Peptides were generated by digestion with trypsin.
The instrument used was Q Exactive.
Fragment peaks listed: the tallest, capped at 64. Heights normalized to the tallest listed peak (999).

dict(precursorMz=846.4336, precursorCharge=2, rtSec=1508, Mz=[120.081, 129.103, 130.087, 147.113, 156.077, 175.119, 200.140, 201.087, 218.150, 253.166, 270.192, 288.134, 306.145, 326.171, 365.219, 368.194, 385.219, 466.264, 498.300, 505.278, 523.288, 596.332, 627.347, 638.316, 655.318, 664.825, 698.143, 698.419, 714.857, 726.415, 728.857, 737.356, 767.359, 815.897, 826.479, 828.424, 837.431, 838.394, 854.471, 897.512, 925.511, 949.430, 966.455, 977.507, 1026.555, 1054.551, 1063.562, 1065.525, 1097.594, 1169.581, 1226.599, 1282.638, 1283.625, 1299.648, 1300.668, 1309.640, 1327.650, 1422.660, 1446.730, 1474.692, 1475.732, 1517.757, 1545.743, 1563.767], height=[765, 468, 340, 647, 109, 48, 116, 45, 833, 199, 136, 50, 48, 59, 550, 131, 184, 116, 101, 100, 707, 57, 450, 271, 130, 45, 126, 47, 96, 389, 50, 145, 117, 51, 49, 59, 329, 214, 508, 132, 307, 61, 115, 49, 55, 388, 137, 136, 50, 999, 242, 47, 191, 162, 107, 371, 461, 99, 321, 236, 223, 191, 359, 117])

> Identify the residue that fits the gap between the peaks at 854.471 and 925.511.
A residue mass of 71.037, that of alanine (A), matches the observed gap of 71.040.

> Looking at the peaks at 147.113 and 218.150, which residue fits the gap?
They sit 71.037 apart, and that matches alanine (A) (residue mass 71.037).

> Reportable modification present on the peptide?
Negative.

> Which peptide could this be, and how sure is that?
- LRDLEVQAEDGTFAK 0.99

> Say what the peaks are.
imm(F) 120.081, y1-H2O 129.103, y1-NH3 130.087, y1 147.113, y2-H2O 200.140, AE internal 201.087, y2 218.150, b2-NH3 253.166, b2 270.192, GTF-H2O internal 288.134, GTF internal 306.145, y3 365.219, b3-NH3 368.194, b3 385.219, y4 466.264, b4 498.300, y5-H2O 505.278, y5 523.288, b5 627.347, y6 638.316, b12-H2O²⁺ 655.318, a6 698.419, b6 726.415, b13-H2O²⁺ 728.857, y7 767.359, a7 826.479, prec-H2O²⁺ 837.431, y8 838.394, b7 854.471, a8 897.512, b8 925.511, y9-NH3 949.430, y9 966.455, a9 1026.555, b9 1054.551, y10 1065.525, b10 1169.581, b11 1226.599, a12 1299.648, b12-H2O 1309.640, b12 1327.650, y13 1422.660, a14 1517.757, b14 1545.743

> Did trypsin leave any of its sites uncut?
1, located after R2.

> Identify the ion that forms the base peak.
m/z 1169.581 is due to b10, that is, the first 10 residues (LRDLEVQAED), charge 1+.

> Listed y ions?
y1, y2, y3, y4, y5, y6, y7, y8, y9, y10 and y13.

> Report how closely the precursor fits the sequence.
Computed m/z 846.4336, giving 0.0 ppm error.